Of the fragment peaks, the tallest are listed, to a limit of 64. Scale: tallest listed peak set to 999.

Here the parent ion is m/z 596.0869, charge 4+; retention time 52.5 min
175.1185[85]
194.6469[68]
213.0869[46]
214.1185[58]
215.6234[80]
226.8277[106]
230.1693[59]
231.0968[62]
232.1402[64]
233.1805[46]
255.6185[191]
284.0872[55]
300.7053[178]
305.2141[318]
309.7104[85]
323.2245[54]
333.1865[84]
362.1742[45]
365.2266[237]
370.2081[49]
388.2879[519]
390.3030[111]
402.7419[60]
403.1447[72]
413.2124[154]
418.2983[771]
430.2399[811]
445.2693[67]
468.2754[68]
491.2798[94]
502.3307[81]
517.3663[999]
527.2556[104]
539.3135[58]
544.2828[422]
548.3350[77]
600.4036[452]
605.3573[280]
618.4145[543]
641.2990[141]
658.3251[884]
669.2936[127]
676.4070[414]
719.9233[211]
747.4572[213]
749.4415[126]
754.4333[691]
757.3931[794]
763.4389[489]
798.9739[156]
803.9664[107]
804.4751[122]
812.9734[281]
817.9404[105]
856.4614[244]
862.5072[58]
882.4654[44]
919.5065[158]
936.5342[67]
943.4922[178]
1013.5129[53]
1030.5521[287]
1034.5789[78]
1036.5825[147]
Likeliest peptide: (+304.21)-IVTEGDK(+304.21)SSVVNNPTGR
How sure: 99%
Mods: a TMTpro tag on the N-terminus and a TMTpro tag on K7
Error: -0.9 ppm
Intensity explained: 77%
Precursor neutral mass: 2380.318 Da
Stretches of unproven order: none
Ions assigned:
  175.1185 y1
  213.0869 internal TE-H2O
  214.1185 internal VN
  215.6234 y4++
  231.0968 internal TE
  232.1402 y2
  305.2141 tag ion
  333.1865 y3
  390.3030 a1
  403.1447 internal TEGD
  413.2124 y4-NH3
  418.2983 b1
  430.2399 y4
  517.3663 b2
  527.2556 y5-NH3
  544.2828 y5
  548.3350 internal DK(+304.21)
  600.4036 b3-H2O
  605.3573 internal GDK(+304.21)
  618.4145 b3
  641.2990 y6-NH3
  658.3251 y6
  676.4070 b7++
  719.9233 b8++
  747.4572 b4
  754.4333 b9-H2O++
  757.3931 y7
  763.4389 b9++
  803.9664 b10-H2O++
  804.4751 b5
  812.9734 b10++
  817.9404 y13++
  856.4614 y8
  862.5072 b11++
  882.4654 y14++
  919.5065 b6
  943.4922 y9

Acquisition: The proteins underwent trypsin digestion. Spectra from Orbitrap Fusion Lumos.